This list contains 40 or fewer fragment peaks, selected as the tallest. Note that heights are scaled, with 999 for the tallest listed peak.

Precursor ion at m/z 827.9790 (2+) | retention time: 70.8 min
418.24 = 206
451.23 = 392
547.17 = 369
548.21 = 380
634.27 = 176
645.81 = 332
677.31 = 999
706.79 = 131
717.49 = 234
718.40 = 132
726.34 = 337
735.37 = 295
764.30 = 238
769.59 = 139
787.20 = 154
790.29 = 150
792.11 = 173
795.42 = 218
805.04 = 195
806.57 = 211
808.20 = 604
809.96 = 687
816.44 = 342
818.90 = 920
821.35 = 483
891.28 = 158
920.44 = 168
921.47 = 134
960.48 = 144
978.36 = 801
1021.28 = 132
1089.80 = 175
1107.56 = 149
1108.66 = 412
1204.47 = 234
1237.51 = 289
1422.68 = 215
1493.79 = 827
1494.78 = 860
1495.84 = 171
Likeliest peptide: (+304.21)-LESTVGSPEK(+304.21) 99%
Mods: a TMTpro tag on the N-terminus and a TMTpro tag on K10
Elemental formula: C60[13C]14H125N13[15N]4O24
Mass error: +0.0 ppm
Explained intensity: 53%
Bonds covered: 8 of 9
Species: Homo sapiens
Precursor neutral mass: 1653.943 Da
Order not shown by the fragments: P8-E9
Identified fragments: 418.24 -> b1+; 451.23 -> y1+; 547.17 -> b2+; 634.27 -> b3+; 677.31 -> y3+; 717.49 -> b4-H2O+; 718.40 -> b4-H2O+ M+1; 735.37 -> b4+; 764.30 -> y4+; 816.44 -> b5-H2O+; 818.90 -> precursor-H2O++; 821.35 -> y5+; 891.28 -> b6+; 920.44 -> y6+; 960.48 -> b7-H2O+; 978.36 -> b7+; 1021.28 -> y7+; 1108.66 -> y8+; 1204.47 -> b9+; 1237.51 -> y9+

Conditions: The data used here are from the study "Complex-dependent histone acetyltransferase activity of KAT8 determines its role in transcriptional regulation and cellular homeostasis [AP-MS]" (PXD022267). The sample was obtained from Homo sapiens. Conditions of this sample: strain: THP-1; material: cells, anti-FLAG immunoprecipitate; treatment: anti-FLAG pull-down; mixed bait: parental, FLAG-KANSL2, FLAG-KANSL3, FLAG-KAT8. enzyme=trypsin. The instrument was Orbitrap Fusion Lumos, and the fragmentation method was CID. Fragments were measured at unit resolution, so match them within 0.5 m/z.